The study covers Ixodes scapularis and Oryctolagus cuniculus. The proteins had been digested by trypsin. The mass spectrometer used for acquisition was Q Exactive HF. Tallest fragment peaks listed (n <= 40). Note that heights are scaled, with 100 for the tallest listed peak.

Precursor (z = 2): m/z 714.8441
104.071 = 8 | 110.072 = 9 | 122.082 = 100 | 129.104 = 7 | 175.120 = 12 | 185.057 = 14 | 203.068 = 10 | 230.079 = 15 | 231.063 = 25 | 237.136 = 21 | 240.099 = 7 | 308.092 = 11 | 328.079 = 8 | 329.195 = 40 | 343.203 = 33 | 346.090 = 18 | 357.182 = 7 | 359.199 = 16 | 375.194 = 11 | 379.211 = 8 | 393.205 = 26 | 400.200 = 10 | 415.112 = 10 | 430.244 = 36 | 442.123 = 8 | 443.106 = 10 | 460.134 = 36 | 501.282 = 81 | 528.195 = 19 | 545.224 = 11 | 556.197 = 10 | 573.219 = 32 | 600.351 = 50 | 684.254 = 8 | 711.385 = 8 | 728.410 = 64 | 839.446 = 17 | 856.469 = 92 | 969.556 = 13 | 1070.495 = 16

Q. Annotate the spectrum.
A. 175.120 [y1 +R], 329.195 [y3 +GP], 430.244 [y4 +T], 501.282 [y5 +A], 600.351 [y6 +V], 728.410 [y7 +Q], 856.469 [y8 +Q], 969.556 [y9 +I], 231.063 [b2 +DD], 346.090 [b3 +D], 460.134 [b4 +N], 573.219 [b5 +I], 711.385 [y7-NH3], 839.446 [y8-NH3], 328.079 [b3-H2O], 442.123 [b4-H2O], 443.106 [b4-NH3], 556.197 [b5-NH3], 684.254 [b6-NH3], 203.068 [a2], 545.224 [a5], 230.079 [internal DN]

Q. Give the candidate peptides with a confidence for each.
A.
  DDDNIQQVATGPR (very strong)

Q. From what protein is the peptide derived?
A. Is6, putative (IscW_ISCW024249, B7PFA2, Ixodes scapularis), residues 20 to 32 (not unique: other genes encoding it, 1).

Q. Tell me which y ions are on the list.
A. y1, y3, y4, y5, y6, y7, y8 and y9.